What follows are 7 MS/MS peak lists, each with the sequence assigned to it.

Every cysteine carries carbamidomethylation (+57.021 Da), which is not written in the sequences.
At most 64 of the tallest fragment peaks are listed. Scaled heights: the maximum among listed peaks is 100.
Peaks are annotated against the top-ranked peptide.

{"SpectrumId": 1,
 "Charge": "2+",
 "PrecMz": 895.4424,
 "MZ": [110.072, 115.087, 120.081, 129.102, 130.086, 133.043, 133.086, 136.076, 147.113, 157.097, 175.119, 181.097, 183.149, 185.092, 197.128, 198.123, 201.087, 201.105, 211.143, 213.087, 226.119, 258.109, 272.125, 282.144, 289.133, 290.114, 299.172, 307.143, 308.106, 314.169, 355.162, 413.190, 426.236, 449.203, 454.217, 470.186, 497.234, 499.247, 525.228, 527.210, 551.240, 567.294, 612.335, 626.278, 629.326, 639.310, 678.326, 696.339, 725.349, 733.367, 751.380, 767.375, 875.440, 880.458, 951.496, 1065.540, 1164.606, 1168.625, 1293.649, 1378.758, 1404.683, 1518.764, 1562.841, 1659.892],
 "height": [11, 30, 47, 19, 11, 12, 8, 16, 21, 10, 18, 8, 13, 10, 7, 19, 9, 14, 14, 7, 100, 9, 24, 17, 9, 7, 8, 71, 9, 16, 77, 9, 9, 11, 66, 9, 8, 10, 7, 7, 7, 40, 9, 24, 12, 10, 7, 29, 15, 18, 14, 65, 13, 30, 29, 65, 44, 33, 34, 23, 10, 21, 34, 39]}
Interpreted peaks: y1 +K = 147.113; y2 +C = 307.143; y4 +LF = 567.294; y5 +E = 696.339; y6 +A = 767.375; y7 +I = 880.458; y8 +A = 951.496; y9 +N = 1065.540; y10 +V = 1164.606; y11 +E = 1293.649; y13 +PQ = 1518.764; b2 +VG = 157.097; b3 +D = 272.125; b5 +PQ = 497.234; b6 +E = 626.278; b7 +V = 725.349; y1-NH3 = 130.086; y2-H2O = 289.133; y2-NH3 = 290.114; y5-H2O = 678.326; y12-NH3 = 1404.683; a2 = 129.102; int DP-CO = 185.092; int PQ-CO = 198.123; int AE = 201.087; int DP = 213.087; int PQ = 226.119; int QE = 258.109; int NAI = 299.172; int FC = 308.106; int IAE = 314.169; int PQE = 355.162; int DPQE = 470.186; int PQEVNA = 639.310; immonium F = 120.081; immonium C(cam) = 133.043
Possible identities:
1. VGDPQEVNAIAELFCK: confident, 99%
Explained intensity: 66%

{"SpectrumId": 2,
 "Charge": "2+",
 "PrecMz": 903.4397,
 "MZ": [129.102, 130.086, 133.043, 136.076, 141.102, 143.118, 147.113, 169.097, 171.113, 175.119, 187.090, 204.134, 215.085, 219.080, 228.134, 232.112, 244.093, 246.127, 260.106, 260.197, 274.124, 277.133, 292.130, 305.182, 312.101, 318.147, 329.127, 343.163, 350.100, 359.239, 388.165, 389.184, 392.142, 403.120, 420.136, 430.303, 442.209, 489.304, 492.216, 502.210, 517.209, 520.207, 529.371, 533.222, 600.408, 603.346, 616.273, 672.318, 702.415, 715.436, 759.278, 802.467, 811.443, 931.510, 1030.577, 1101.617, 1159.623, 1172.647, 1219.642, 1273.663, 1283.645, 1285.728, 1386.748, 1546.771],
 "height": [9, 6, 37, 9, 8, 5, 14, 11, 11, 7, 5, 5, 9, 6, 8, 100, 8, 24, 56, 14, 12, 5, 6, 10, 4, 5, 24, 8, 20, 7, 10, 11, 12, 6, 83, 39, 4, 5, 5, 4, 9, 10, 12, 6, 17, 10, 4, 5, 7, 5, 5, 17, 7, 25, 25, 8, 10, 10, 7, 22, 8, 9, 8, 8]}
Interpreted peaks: y1 +K = 147.113; y2 +I = 260.197; y4 +GL = 430.303; y5 +V = 529.371; y6 +A = 600.408; y7 +D = 715.436; y8 +S = 802.467; y9 +E = 931.510; y10 +V = 1030.577; y11 +E = 1159.623; y12 +N = 1273.663; y13 +L = 1386.748; y14 +C = 1546.771; b2 +CV = 260.106; b3 +C = 420.136; b4 +L = 533.222; y1-H2O = 129.102; y1-NH3 = 130.086; b6-NH3 = 759.278; a1 = 133.043; a2 = 232.112; a3 = 392.142; int AV-CO = 143.118; int AV = 171.113; int LN = 228.134; int NE = 244.093; int CL-CO = 246.127; int CL = 274.124; int NEV = 343.163; int CLN = 388.165; int CLNE = 517.209
Possible identities:
1. CVCLNEVESDAVGLIK: confident, 99%
Explained intensity: 70%

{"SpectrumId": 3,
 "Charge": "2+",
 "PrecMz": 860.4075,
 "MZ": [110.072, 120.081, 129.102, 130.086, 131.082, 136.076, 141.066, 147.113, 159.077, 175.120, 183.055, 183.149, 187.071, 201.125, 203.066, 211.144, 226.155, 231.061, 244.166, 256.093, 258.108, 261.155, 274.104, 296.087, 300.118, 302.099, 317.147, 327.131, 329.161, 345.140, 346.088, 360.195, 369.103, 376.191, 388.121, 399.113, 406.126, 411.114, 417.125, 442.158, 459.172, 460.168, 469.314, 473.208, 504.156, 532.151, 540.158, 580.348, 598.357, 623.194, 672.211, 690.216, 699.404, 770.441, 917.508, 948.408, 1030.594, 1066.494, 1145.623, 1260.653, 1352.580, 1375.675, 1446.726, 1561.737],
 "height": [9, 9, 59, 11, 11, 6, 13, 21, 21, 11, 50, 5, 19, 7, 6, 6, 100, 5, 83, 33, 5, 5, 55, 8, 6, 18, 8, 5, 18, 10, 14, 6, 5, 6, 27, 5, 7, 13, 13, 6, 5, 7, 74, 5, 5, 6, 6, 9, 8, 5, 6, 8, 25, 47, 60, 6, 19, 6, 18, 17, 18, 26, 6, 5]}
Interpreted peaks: y1 +K = 147.113; y2 +P = 244.166; y4 +PK = 469.314; y5 +E = 598.357; y6 +T = 699.404; y7 +A = 770.441; y8 +F = 917.508; y9 +L = 1030.594; y10 +D = 1145.623; y11 +D = 1260.653; y12 +D = 1375.675; y14 +DA = 1561.737; b2 +AS = 159.077; b3 +D = 274.104; b4 +A = 345.140; b5 +D = 460.168; b7 +DD = 690.216; y1-H2O = 129.102; y1-NH3 = 130.086; y2-H2O = 226.155; y5-H2O = 580.348; b2-H2O = 141.066; b3-H2O = 256.093; b4-H2O = 327.131; b5-H2O = 442.158; b7-H2O = 672.211; a2 = 131.082; a4 = 317.147; int DA = 187.071; int SD = 203.066; int DD = 231.061; int DAD = 302.099; int DDD = 346.088; int DADD = 417.125; int DDDL = 459.172; immonium F = 120.081
Possible identities:
1. ASDADDDLFATEPKPK: confident, 99%
Explained intensity: 76%

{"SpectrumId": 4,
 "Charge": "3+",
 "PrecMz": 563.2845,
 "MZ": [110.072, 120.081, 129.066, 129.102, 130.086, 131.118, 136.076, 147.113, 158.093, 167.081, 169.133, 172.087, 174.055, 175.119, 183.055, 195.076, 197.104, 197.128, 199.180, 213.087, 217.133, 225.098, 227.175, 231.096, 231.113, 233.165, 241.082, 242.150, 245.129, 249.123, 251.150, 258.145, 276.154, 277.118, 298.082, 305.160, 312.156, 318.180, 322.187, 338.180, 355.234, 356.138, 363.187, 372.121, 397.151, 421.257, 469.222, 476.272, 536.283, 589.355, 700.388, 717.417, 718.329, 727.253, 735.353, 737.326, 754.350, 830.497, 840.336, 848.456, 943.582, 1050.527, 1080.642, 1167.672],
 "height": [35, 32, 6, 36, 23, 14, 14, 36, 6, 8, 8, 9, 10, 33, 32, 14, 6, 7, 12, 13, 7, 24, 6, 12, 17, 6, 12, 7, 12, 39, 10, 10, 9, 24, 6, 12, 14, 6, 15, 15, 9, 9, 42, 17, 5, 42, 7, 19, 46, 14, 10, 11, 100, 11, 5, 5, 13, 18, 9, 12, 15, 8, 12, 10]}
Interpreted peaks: y1 +K = 147.113; y2 +E = 276.154; y3 +S = 363.187; y4 +I = 476.272; y5 +L = 589.355; y6 +Q = 717.417; y7 +I = 830.497; y8 +L = 943.582; y9 +H = 1080.642; y10 +S = 1167.672; y1-H2O = 129.102; y1-NH3 = 130.086; y2-H2O = 258.145; y6-NH3 = 700.388; b2-H2O = 241.082; b3-H2O = 372.121; b6-H2O = 727.253; b7-H2O = 840.336; a2 = 231.096; int SHL = 338.180; int LIQ = 355.234; int MSH = 356.138; int MSHL = 469.222; immonium H = 110.072
Possible identities:
1. EEMMSHLIQLISEK: confident, 99%
Explained intensity: 38%

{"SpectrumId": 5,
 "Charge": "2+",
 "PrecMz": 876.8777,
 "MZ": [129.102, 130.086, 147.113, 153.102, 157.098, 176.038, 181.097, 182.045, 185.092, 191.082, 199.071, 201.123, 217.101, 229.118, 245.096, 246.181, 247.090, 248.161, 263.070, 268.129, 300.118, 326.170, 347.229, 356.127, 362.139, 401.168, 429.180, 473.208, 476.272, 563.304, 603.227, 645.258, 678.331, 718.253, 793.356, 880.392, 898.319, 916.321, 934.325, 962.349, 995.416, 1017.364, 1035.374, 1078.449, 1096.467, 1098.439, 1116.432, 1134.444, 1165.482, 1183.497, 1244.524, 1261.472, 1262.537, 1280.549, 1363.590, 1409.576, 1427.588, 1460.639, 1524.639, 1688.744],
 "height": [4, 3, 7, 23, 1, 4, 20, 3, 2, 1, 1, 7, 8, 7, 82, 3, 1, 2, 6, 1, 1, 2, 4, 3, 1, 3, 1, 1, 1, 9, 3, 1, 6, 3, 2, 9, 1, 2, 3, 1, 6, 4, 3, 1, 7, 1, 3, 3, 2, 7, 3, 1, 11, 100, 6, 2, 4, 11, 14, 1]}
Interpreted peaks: y1 +K = 147.113; y2 +V = 246.181; y3 +T = 347.229; y4 +E = 476.272; y5 +S = 563.304; y6 +D = 678.331; y7 +D = 793.356; y8 +S = 880.392; y9 +D = 995.416; y10 +T = 1096.467; y11 +S = 1183.497; y12 +P = 1280.549; y13 +M[+15.9949] = 1427.588; y14 +P = 1524.639; b2 +VE = 229.118; b3 +P = 326.170; b4 +M[+15.9949] = 473.208; y1-H2O = 129.102; y1-NH3 = 130.086; y10-H2O = 1078.449; y11-H2O = 1165.482; y12-H2O = 1262.537; y13-CH4SO = 1363.590; y13-H2O = 1409.576; y14-CH4SO = 1460.639; a2 = 201.123; int PS-CO = 157.098; int PS = 185.092; int PM[+15.9949]-CO = 217.101; int PM[+15.9949] = 245.096; int PSTD = 401.168; int PM[+15.9949]PS = 429.180; int PSTDSD = 603.227; int PM[+15.9949]PSTD = 645.258
Possible identities:
1. VEPM[+15.9949]PSTDSDDSETVK: confident, 99%
Explained intensity: 78%

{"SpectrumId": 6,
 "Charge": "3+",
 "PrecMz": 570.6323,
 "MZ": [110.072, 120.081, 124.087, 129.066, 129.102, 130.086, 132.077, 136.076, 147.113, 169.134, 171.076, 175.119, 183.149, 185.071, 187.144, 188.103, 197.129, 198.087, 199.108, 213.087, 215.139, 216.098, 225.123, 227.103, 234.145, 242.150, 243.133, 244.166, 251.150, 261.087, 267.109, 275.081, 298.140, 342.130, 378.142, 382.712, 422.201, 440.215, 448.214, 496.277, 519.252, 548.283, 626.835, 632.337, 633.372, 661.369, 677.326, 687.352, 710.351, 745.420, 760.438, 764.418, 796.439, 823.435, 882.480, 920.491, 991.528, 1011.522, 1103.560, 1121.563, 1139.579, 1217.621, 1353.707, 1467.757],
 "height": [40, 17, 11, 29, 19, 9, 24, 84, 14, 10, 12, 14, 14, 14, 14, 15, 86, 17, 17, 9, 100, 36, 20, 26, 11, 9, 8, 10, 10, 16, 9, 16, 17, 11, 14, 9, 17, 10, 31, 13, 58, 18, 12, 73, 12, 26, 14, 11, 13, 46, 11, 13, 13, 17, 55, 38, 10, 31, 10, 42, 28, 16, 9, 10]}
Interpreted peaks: y4 = 448.214; y5 +A = 519.252; y6 +L = 632.337; y7 +L = 745.420; y8 +H = 882.480; y9 +E = 1011.522; y10 +Q = 1139.579; y11^2+ +L = 626.835; y12 +T = 1353.707; y13 +N = 1467.757; b2 +EI = 243.133; y4-NH3^2+ = 216.098; y10-H2O = 1121.563; b2-H2O = 225.123; b4-H2O = 440.215; a2 = 215.139; int AG = 129.066; int LQ = 242.150; int HL = 251.150; int EH = 267.109; immonium H = 110.072
Possible identities:
1. EINTLQEHLLAGTRD: confident, 99%
Explained intensity: 46%

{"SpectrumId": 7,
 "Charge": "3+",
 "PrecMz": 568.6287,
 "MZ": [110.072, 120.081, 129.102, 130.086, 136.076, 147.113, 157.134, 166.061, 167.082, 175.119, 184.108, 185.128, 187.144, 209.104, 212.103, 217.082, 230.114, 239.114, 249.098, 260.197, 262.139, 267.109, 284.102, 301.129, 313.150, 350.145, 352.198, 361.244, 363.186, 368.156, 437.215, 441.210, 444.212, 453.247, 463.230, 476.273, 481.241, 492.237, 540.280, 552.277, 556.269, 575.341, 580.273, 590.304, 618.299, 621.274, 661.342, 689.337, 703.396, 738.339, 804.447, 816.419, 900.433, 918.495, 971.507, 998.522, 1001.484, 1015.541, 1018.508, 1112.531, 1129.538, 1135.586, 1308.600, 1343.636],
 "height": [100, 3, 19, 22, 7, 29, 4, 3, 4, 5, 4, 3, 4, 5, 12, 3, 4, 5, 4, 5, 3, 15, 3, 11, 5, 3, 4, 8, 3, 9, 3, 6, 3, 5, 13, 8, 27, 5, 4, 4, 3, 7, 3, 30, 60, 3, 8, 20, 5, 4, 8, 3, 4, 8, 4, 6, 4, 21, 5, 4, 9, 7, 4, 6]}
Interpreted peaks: y1 +K = 147.113; y2 +I = 260.197; y3 +T = 361.244; y4 +D = 476.273; y5 +V = 575.341; y6 +Q = 703.396; y7 +T = 804.447; y8 +N = 918.495; y9 +P = 1015.541; b2 +HE = 267.109; b3 +T = 368.156; b4 +L = 481.241; b5 +H = 618.299; b6 +A = 689.337; b8 +PN = 900.433; b9 +T = 1001.484; b10 +Q = 1129.538; b12 +VD = 1343.636; y1-H2O = 129.102; y1-NH3 = 130.086; y9-NH3 = 998.522; b2-H2O = 249.098; b3-H2O = 350.145; b4-H2O = 463.230; b9-H2O^2+ = 492.237; b10-H2O^2+ = 556.269; a2 = 239.114; a4 = 453.247; a5 = 590.304; a6 = 661.342; int PN-CO = 184.108; int HA = 209.104; int PN = 212.103; int DT = 217.082; int TQ = 230.114; int PNT = 313.150; int TLH = 352.198; int PNTQ = 441.210; int TQVD = 444.212; int PNTQV = 540.280; immonium H = 110.072
Possible identities:
1. HETLHAPNTQVDTIK: confident, 99%
Explained intensity: 84%

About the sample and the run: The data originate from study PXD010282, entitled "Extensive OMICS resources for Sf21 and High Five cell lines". Organisms in this study: Spodoptera frugiperda and Trichoplusia ni. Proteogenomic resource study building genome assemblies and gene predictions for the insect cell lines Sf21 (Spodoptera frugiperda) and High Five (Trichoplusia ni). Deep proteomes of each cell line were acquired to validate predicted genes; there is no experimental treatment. Enzyme: trypsin. Processing: isotope clusters collapsed and converted to charge 1; other peaks left as measured.